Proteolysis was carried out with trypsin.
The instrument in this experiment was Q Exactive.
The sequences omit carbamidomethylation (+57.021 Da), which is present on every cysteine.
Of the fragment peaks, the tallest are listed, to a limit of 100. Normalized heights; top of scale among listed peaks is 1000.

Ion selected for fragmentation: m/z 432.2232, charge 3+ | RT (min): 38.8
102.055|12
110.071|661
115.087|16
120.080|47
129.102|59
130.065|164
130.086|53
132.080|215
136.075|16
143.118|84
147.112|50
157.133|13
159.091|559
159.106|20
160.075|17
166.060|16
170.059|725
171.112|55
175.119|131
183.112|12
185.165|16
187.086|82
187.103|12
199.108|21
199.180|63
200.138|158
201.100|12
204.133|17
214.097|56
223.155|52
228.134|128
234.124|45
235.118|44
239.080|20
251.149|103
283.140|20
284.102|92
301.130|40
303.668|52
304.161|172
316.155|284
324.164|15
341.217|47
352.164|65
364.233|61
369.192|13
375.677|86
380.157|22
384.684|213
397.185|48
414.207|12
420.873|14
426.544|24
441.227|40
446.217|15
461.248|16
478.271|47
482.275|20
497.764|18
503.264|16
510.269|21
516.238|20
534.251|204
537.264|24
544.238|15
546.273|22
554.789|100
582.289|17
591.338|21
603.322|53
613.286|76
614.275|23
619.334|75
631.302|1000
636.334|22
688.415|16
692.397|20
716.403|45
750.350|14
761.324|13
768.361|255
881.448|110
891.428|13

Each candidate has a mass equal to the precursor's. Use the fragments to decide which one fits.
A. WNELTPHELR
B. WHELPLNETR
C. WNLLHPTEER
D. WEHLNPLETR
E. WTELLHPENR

C fits best.

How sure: 99%
Fragment assignments: {"immonium E": 102.055, "immonium H": 110.071, "immonium W": 159.091, "internal-PT-CO": 171.112, "y1": 175.119, "internal-PT": 199.108, "internal-NL-CO": 200.138, "internal-LH-CO": 223.155, "internal-NL": 228.134, "internal-HP": 235.118, "internal-LH": 251.149, "b2-NH3": 284.102, "b2": 301.130, "y2": 304.161, "y5(2+)": 316.155, "internal-NLL": 341.217, "internal-LLH": 364.233, "y6-H2O(2+)": 375.677, "y6(2+)": 384.684, "b3-NH3": 397.185, "p-NH3(3+)": 426.544, "y7(2+)": 441.227, "y8(2+)": 497.764, "b4-NH3": 510.269, "y4-H2O": 516.238, "y4": 534.251, "y9-NH3(2+)": 546.273, "y9(2+)": 554.789, "y5-H2O": 613.286, "y5-NH3": 614.275, "y5": 631.302, "y6-H2O": 750.350, "y6": 768.361, "y7": 881.448}